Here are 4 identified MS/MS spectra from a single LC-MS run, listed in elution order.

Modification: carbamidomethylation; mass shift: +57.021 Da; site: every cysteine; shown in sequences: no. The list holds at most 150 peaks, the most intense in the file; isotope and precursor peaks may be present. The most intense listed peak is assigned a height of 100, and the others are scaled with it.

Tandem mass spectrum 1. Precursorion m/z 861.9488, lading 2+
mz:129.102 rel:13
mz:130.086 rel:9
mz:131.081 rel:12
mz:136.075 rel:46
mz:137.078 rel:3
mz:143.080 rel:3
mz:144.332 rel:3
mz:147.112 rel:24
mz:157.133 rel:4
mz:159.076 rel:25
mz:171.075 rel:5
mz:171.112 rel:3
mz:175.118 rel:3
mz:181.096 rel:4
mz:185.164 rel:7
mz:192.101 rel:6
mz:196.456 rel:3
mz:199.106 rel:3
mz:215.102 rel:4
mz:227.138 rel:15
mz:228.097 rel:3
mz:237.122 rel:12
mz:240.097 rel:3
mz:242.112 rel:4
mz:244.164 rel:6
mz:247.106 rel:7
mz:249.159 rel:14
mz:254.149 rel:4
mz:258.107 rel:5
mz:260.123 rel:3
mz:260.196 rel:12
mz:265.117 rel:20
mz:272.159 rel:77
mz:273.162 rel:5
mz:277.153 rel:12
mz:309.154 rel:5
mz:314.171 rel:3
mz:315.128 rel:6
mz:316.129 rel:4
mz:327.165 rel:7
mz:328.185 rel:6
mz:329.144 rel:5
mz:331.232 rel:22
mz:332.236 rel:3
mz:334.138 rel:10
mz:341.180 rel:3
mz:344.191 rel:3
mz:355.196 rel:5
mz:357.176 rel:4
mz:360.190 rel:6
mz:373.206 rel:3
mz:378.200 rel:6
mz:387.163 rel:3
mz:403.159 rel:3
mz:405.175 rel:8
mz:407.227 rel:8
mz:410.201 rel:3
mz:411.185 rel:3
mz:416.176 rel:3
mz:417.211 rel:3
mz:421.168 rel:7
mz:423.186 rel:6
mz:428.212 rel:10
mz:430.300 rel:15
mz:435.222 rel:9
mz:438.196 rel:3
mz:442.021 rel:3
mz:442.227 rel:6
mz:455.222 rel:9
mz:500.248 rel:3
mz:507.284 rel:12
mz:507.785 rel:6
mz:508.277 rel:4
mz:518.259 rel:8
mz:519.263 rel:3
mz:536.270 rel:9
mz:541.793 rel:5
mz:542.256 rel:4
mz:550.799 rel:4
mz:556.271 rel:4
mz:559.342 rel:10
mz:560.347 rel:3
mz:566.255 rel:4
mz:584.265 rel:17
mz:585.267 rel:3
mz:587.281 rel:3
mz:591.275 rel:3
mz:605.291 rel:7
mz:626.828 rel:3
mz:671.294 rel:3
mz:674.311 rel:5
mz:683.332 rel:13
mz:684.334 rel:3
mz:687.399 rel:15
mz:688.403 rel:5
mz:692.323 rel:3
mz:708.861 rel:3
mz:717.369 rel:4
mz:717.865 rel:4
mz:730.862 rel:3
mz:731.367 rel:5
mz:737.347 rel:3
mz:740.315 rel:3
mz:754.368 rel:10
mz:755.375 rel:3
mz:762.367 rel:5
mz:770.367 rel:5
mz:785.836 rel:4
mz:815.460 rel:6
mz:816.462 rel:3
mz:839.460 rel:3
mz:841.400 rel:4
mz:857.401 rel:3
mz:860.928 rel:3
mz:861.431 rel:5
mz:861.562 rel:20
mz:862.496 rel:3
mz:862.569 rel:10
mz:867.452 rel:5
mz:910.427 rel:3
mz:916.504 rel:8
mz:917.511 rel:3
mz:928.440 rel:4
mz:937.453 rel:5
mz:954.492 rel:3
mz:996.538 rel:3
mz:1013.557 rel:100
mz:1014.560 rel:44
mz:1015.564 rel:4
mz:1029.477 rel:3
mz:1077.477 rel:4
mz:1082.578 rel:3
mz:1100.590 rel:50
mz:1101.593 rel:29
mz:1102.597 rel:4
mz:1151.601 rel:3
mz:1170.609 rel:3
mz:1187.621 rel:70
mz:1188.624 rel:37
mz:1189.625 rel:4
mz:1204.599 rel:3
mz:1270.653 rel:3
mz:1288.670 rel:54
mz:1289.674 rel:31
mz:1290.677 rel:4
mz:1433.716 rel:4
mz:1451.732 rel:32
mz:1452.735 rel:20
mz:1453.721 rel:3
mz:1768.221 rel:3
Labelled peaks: y1-H2O = 129.102, y1-NH3 = 130.086, a2 = 131.081, Imm-Y = 136.075, Imm-Y 13C = 137.078, y1 = 147.112, b2 = 159.076, int(VA) = 171.112, int(PT-H2O) = 181.096, int(PT) = 199.106, int(YT-CO) = 237.122, int(QE-H2O) = 240.097, a3 = 244.164, int(YT-H2O) = 247.106, int(IY-CO) = 249.159, b3-H2O = 254.149, int(QE) = 258.107, y2 = 260.196, int(YT) = 265.117, b3 = 272.159, b3 13C = 273.162, int(IY) = 277.153, int(PTQ-H2O) = 309.154, int(PTQ) = 327.165, y3 = 331.232, y3 13C = 332.236, int(QEV) = 357.176, int(IYT-H2O) = 360.190, int(IYT) = 378.200, a4 = 407.227, b4-H2O = 417.211, int(QEVA) = 428.212, y4 = 430.300, b4 = 435.222, int(PTQQ) = 455.222, y9++ = 507.284, y9++ 13C = 507.785, a5 = 508.277, b5-H2O = 518.259, b5-H2O 13C = 519.263, b5 = 536.270, y10-H2O++ = 541.793, y10++ = 550.799, y5 = 559.342, y5 13C = 560.347, int(PTQQE) = 584.265, int(PTQQE) 13C = 585.267, b6-H2O = 605.291, int(PTQQEV) = 683.332, int(PTQQEV) 13C = 684.334, y6 = 687.399, y6 13C = 688.403, b7-H2O = 692.323, y13-H2O++ = 717.369, y13-H2O++ 13C = 717.865, y7 = 815.460, y7 13C = 816.462, y8 = 916.504, y8 13C = 917.511, y9-NH3 = 996.538, y9 = 1013.557, y9 13C = 1014.560, y9 13C2 = 1015.564, y10-H2O = 1082.578, y10 = 1100.590, y10 13C = 1101.593, y10 13C2 = 1102.597, y11 = 1187.621, y11 13C = 1188.624, y11 13C2 = 1189.625, y12-H2O = 1270.653, y12 = 1288.670, y12 13C = 1289.674, y12 13C2 = 1290.677, y13-H2O = 1433.716, y13 = 1451.732, y13 13C = 1452.735
Possible identities:
#1 SAIYTSSPTQQEVALK (0.99)
Calculated mass: 1721.8836 Da; Measured neutral mass: 1721.883 Da

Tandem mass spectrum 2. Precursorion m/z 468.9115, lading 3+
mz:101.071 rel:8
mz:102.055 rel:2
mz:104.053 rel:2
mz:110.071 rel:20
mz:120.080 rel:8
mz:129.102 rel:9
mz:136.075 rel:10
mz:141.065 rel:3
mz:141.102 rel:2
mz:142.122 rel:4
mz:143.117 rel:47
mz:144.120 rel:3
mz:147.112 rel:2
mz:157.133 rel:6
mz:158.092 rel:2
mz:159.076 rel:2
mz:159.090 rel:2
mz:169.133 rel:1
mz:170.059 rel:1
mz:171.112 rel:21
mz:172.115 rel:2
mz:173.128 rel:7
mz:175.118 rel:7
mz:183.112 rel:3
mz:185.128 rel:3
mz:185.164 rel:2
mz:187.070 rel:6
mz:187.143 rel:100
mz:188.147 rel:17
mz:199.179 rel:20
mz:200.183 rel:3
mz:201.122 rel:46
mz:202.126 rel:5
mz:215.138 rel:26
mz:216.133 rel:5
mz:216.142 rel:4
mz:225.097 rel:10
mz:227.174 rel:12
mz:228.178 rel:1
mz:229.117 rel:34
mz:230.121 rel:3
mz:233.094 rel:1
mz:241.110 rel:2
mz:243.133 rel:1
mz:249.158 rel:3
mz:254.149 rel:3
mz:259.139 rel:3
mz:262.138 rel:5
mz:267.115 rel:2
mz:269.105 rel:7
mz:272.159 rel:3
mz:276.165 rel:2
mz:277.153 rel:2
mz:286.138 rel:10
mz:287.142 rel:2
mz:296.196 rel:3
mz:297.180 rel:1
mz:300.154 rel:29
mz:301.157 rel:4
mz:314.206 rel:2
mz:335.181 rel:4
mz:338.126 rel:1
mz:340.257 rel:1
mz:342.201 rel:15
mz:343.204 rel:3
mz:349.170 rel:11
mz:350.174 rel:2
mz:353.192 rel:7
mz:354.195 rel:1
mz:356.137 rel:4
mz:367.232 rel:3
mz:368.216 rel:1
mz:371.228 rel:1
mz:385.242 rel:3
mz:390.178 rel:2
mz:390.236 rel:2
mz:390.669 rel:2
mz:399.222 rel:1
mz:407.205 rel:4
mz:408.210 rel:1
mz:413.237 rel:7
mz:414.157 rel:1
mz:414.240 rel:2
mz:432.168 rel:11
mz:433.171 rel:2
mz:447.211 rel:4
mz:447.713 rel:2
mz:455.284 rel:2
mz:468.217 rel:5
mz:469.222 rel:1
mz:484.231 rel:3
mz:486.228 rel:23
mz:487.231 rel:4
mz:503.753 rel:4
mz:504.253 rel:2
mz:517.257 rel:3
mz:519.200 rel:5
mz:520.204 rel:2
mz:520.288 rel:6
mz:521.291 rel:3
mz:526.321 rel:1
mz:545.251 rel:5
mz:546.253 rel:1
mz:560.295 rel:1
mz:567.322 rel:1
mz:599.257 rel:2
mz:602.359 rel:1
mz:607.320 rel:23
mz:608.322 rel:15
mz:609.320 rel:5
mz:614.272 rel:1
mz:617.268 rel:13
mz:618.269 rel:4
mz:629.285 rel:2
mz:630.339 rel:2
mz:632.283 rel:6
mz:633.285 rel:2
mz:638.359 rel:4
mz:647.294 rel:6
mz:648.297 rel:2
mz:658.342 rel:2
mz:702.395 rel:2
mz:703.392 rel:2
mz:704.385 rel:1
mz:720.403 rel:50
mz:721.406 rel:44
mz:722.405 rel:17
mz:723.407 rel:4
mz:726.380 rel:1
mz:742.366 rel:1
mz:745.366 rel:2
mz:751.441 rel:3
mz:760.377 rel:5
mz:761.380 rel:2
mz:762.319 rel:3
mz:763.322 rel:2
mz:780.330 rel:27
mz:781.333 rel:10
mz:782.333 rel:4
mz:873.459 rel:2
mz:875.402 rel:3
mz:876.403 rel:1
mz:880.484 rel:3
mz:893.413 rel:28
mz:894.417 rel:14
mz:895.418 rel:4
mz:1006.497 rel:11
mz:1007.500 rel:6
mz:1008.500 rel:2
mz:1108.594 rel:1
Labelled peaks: Imm-M = 104.053, Imm-H = 110.071, Imm-Y = 136.075, a2 = 143.117, a2 13C = 144.120, b2 = 171.112, b2 13C = 172.115, y2 = 262.138, b3 = 286.138, b3 13C = 287.142, int(ADL) = 300.154, int(ADL) 13C = 301.157, int(HSK-H2O) = 335.181, int(MHS-H2O) = 338.126, int(LLL) = 340.257, int(DLL) = 342.201, int(DLL) 13C = 343.204, y3 = 349.170, y3 13C = 350.174, int(HSK) = 353.192, int(HSK) 13C = 354.195, int(MHS) = 356.137, a4 = 371.228, int(LLY) = 390.236, y6++ = 390.669, b4 = 399.222, int(ADLL) = 413.237, int(ADLL) 13C = 414.240, int(YMH) = 432.168, int(YMH) 13C = 433.171, y7++ = 447.211, y7++ 13C = 447.713, int(DLLL) = 455.284, y4-H2O = 468.217, y4-H2O 13C = 469.222, int(MHSK) = 484.231, y4 = 486.228, y4 13C = 487.231, y8++ = 503.753, y8++ 13C = 504.253, int(YMHS) = 519.200, int(YMHS) 13C = 520.204, int(LYMH) = 545.251, int(LYMH) 13C = 546.253, y9++ = 560.295, y5-H2O = 599.257, y5 = 617.268, y5 13C = 618.269, y6-H2O = 762.319, y6-H2O 13C = 763.322, y6 = 780.330, y6 13C = 781.333, y6 13C2 = 782.333, y7-H2O = 875.402, y7-H2O 13C = 876.403, y7 = 893.413, y7 13C = 894.417, y7 13C2 = 895.418, y8 = 1006.497, y8 13C = 1007.500, y8 13C2 = 1008.500
Possible identities:
#1 VADLLLYMHSKD (0.99)
Calculated mass: 1403.7119 Da; Measured neutral mass: 1403.713 Da

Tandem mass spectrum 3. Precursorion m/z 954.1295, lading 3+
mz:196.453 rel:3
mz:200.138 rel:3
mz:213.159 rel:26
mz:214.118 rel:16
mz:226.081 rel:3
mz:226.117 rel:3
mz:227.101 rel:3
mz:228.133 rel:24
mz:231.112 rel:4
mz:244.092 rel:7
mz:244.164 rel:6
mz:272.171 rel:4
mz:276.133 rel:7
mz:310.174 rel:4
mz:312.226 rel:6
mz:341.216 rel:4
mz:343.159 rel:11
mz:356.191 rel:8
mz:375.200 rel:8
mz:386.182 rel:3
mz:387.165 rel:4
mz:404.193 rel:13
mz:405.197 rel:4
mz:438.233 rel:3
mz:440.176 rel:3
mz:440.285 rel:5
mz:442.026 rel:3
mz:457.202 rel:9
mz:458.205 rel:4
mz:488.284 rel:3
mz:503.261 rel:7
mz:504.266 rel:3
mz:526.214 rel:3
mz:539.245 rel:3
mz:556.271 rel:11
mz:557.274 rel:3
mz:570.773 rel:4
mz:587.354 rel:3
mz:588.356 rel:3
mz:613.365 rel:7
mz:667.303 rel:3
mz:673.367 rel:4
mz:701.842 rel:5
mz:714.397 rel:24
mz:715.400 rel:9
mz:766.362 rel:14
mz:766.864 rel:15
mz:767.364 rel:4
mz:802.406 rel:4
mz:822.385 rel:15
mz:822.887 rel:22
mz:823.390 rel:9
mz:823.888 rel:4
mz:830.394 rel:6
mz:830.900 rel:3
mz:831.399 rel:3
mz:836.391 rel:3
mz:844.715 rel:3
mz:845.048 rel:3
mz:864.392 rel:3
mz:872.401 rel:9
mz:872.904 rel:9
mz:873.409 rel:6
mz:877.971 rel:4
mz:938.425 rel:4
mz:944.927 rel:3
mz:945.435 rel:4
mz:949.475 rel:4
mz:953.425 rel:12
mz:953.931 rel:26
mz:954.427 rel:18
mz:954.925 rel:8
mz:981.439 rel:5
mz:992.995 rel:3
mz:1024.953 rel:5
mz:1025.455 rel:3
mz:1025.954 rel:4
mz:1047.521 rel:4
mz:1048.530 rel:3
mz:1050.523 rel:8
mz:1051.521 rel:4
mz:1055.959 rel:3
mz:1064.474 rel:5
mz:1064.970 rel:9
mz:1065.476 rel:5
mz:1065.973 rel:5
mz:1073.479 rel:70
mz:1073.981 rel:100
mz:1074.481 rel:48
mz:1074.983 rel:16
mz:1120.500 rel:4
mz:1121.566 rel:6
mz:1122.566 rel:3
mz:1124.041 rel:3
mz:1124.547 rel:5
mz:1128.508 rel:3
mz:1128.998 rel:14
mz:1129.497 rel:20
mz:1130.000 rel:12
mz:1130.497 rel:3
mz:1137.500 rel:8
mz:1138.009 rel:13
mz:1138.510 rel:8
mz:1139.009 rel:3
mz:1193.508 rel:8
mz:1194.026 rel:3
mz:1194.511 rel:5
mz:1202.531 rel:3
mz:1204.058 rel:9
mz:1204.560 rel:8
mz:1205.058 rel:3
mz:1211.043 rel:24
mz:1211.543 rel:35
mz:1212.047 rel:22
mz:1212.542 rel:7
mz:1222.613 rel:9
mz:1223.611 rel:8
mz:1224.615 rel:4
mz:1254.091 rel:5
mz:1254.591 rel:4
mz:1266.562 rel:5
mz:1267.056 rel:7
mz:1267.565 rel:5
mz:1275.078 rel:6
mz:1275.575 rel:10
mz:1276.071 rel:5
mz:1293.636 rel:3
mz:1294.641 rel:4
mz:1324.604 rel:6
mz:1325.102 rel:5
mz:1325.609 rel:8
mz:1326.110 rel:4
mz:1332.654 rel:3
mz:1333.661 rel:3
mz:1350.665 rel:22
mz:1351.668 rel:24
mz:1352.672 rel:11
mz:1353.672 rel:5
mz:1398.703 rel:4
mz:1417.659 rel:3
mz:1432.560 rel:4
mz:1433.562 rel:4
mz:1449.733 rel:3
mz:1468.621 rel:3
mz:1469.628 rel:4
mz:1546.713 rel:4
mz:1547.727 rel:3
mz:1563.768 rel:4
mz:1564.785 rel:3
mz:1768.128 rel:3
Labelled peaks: b2 = 213.159, y2 = 272.171, b3 = 312.226, int(IVQ) = 341.216, int(VQF) = 375.200, int(QFQ) = 404.193, int(QFQ) 13C = 405.197, b4 = 440.285, int(IVQF) = 488.284, int(VQFQ) = 503.261, int(VQFQ) 13C = 504.266, b5 = 587.354, y12++ = 701.842, y6 = 714.397, y6 13C = 715.400, y13++ = 766.362, y13++ 13C = 766.864, y13++ 13C2 = 767.364, y15++ = 872.401, y15++ 13C = 872.904, y15++ 13C2 = 873.409, y17++ = 981.439, y18++ = 1024.953, y18++ 13C = 1025.455, y18++ 13C2 = 1025.954, y19-H2O++ = 1064.474, y19-NH3++ = 1064.970, y19-NH3++ 13C = 1065.476, y19-NH3++ 13C2 = 1065.973, y19++ = 1073.479, y19++ 13C = 1073.981, y19++ 13C2 = 1074.481, y19++ 13C3 = 1074.983, y20-H2O++ = 1128.508, y20-NH3++ = 1128.998, y20-NH3++ 13C = 1129.497, y20-NH3++ 13C2 = 1130.000, y20-NH3++ 13C3 = 1130.497, y20++ = 1137.500, y20++ 13C = 1138.009, y20++ 13C2 = 1138.510, y20++ 13C3 = 1139.009, y21-NH3++ = 1202.531, y21++ = 1211.043, y21++ 13C = 1211.543, y21++ 13C2 = 1212.047, y21++ 13C3 = 1212.542, y22-NH3++ = 1266.562, y22-NH3++ 13C = 1267.056, y22-NH3++ 13C2 = 1267.565, y22++ = 1275.078, y22++ 13C = 1275.575, y22++ 13C2 = 1276.071, y23++ = 1324.604, y23++ 13C = 1325.102, y23++ 13C2 = 1325.609, y23++ 13C3 = 1326.110
Possible identities:
#1 VIVQFQPSSMPDEWGTTQDGQTRPR (0.99)
Calculated mass: 2859.3610 Da; Measured neutral mass: 2859.367 Da

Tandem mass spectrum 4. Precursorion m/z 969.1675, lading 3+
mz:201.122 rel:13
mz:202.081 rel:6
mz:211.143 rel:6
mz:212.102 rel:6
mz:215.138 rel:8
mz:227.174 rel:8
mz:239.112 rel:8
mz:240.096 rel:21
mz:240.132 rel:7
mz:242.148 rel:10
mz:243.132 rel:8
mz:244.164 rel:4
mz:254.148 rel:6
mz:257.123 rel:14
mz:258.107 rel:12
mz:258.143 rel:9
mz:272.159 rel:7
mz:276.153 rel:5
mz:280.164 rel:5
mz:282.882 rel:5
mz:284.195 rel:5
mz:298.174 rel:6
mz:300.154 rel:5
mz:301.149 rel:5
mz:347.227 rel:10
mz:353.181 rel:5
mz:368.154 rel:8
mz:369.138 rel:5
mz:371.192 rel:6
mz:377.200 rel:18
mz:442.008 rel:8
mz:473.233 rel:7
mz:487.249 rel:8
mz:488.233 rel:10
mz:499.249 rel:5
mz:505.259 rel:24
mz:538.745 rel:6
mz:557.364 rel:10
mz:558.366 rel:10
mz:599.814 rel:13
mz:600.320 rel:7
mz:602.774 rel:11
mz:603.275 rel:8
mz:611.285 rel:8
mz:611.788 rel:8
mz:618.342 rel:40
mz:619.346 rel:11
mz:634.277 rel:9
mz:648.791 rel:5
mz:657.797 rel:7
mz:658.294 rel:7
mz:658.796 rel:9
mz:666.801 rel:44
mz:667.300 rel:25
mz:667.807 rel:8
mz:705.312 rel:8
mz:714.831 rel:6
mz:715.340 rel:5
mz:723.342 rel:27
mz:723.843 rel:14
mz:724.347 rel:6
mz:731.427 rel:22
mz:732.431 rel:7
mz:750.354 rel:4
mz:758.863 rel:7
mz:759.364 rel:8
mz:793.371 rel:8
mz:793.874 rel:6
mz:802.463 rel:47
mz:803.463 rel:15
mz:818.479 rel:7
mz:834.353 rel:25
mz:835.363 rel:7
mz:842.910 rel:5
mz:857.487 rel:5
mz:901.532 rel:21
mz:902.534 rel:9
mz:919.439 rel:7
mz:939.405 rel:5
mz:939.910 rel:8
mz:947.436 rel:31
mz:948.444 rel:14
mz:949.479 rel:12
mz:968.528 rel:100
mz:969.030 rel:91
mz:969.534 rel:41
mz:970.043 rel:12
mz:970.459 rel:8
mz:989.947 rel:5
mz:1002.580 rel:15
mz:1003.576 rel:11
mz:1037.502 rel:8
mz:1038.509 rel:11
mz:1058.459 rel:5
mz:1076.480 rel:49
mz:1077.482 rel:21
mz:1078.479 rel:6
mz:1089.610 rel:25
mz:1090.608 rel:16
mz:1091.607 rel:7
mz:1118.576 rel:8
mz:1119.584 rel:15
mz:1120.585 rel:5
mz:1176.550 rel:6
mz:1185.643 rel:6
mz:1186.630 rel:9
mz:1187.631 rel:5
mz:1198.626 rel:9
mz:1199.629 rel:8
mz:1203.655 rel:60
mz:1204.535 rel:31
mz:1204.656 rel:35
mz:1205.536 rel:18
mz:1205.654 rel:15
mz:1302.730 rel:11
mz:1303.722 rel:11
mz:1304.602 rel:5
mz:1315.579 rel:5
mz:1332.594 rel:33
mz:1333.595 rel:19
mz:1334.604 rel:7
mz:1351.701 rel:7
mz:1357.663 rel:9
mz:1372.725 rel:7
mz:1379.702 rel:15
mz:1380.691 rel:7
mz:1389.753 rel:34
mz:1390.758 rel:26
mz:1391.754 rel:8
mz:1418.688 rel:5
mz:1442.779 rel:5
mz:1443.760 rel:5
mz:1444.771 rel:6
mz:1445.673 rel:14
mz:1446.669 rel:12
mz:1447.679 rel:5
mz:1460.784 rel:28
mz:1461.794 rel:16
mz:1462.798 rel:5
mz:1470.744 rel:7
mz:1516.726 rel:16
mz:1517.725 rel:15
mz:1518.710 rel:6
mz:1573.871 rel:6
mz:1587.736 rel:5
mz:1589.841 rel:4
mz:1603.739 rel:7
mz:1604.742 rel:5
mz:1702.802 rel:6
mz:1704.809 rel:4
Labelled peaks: int(TV) = 201.122, int(NS) = 202.081, int(EL-CO) = 215.138, int(IL) = 227.174, int(EQ-H2O) = 240.096, int(QL) = 242.148, int(EL) = 243.132, int(LAS-H2O) = 254.148, int(QQ) = 257.123, int(EQ) = 258.107, y2-H2O = 258.143, int(LAS) = 272.159, y2 = 276.153, int(VAI) = 284.195, int(SVN) = 301.149, int(LEQ-H2O) = 353.181, int(LEQ) = 371.192, y3 = 377.200, y4-H2O = 487.249, y4-NH3 = 488.233, int(LEQQ) = 499.249, y4 = 505.259, b10++ = 538.745, b11++ = 602.774, b11++ 13C = 603.275, y5 = 618.342, y5 13C = 619.346, b6 = 634.277, b12-H2O++ = 657.797, b12-NH3++ = 658.294, b12-NH3++ 13C = 658.796, b12++ = 666.801, b12++ 13C = 667.300, b12++ 13C2 = 667.807, b7 = 705.312, b13-NH3++ = 714.831, b13++ = 723.342, b13++ 13C = 723.843, b13++ 13C2 = 724.347, y6 = 731.427, y6 13C = 732.431, b14-NH3++ = 750.354, b14++ = 758.863, b14++ 13C = 759.364, b15-H2O++ = 793.371, b15-H2O++ 13C = 793.874, y7 = 802.463, y7 13C = 803.463, b8 = 834.353, b8 13C = 835.363, b16-H2O++ = 842.910, y8 = 901.532, y8 13C = 902.534, a9 = 919.439, b9 = 947.436, b9 13C = 948.444, y9 = 1002.580, y9 13C = 1003.576, b10-H2O = 1058.459, b10 = 1076.480, b10 13C = 1077.482, b10 13C2 = 1078.479, y10 = 1089.610, y10 13C = 1090.608, y10 13C2 = 1091.607, a11 = 1176.550, y11-H2O = 1185.643, y11-NH3 = 1186.630, y11-NH3 13C = 1187.631, y11 = 1203.655, b11 = 1204.535, y11 13C = 1204.656, b11 13C = 1205.536, y11 13C2 = 1205.654, y12 = 1302.730, y12 13C = 1303.722, a12 = 1304.602, b12-NH3 = 1315.579, b12 = 1332.594, b12 13C = 1333.595, b12 13C2 = 1334.604, y13-NH3 = 1372.725, y13 = 1389.753, y13 13C = 1390.758, y13 13C2 = 1391.754, y14-H2O = 1442.779, y14-NH3 = 1443.760, y14-NH3 13C = 1444.771, b13 = 1445.673, b13 13C = 1446.669, b13 13C2 = 1447.679, y14 = 1460.784, y14 13C = 1461.794, y14 13C2 = 1462.798, b14 = 1516.726, b14 13C = 1517.725, y15 = 1573.871, b15 = 1603.739, b15 13C = 1604.742, b16 = 1702.802
Possible identities:
#1 SSSESRAELEQQLASVNSTVAILQTEK (0.99)
Calculated mass: 2904.4676 Da; Measured neutral mass: 2904.481 Da

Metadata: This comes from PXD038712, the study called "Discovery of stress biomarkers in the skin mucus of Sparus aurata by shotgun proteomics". The specimen is from Sparus aurata. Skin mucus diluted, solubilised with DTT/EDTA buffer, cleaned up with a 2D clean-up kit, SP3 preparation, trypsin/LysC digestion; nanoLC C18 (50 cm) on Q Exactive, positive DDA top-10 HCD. Sample details: material: skin mucus; treatment: hypoxia. Proteins were cut into peptides with trypsin. Instrument: Q Exactive.